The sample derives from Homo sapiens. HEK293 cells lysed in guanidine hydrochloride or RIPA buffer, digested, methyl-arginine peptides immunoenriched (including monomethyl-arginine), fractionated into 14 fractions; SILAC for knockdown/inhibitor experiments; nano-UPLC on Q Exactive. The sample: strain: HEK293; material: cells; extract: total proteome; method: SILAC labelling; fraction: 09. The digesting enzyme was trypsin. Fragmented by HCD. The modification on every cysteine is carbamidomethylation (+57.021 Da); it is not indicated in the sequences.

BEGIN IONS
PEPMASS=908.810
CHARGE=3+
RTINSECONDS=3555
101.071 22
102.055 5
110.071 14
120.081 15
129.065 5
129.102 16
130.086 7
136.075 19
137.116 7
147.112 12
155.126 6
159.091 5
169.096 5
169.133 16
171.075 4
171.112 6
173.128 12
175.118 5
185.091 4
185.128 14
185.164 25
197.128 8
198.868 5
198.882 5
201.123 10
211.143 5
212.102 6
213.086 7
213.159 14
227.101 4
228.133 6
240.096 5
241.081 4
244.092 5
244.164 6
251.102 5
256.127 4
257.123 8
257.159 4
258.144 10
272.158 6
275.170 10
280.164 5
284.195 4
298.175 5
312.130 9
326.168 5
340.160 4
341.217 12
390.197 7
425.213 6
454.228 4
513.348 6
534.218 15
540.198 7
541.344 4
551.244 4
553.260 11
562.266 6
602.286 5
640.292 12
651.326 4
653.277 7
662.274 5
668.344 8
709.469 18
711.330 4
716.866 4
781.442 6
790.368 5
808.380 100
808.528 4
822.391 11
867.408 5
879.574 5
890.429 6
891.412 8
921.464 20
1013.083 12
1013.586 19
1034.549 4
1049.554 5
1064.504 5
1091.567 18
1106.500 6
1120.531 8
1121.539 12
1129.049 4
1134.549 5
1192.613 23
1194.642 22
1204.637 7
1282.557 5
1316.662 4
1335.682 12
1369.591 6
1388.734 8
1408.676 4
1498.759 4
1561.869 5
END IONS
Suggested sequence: LVQQTILCHQNPVTGLLPASYDQK isolated at M+1 [probable, 90%]
Mods: only the fixed ones | Theoretical neutral mass: 2722.4112 Da | Explained intensity: 60% | Bond coverage: 15 of 23 | Source protein: Phosphorylase b kinase regulatory subunit alpha, skeletal muscle isoform (PHKA1, P46020) | Residues: 17-40 | Organism: Homo sapiens | Order taken from the database: L1-V2, Q4-N11
Fragment matches:
- imm Q, 101.07
- imm H, 110.07
- y1-H2O, 129.10
- y1-NH3, 130.09
- imm Y, 136.08
- y1, 147.11
- int(PA), 169.10
- int(PV-CO), 169.13
- int(GL), 171.11
- int(VT-CO), 173.13
- a2, 185.16
- int(PV), 197.13
- int(VT), 201.12
- int(LP), 211.14
- int(NP), 212.10
- b2, 213.16
- int(VQ), 228.13
- int(DQ), 244.09
- int(SY), 251.10
- int(PAS), 256.13
- int(QQ), 257.12
- y2-H2O, 257.16
- y2-NH3, 258.14
- int(TGL), 272.16
- y2, 275.17
- int(PVT-H2O), 280.16
- int(GLL), 284.20
- int(PVT), 298.18
- int(QNP), 340.16
- b3, 341.22
- y3, 390.20
- int(PASYD), 534.22
- int(CHQN), 540.20
- y4, 553.26
- y5, 640.29
- int(PASYDQ), 662.27
- b11++, 668.34
- y6, 711.33
- b12++, 716.87
- y7-H2O, 790.37
- y7, 808.38
- y8, 921.46
- y9, 1034.55
- y10, 1091.57
- y11, 1192.61
- b11, 1335.68
- y13, 1388.73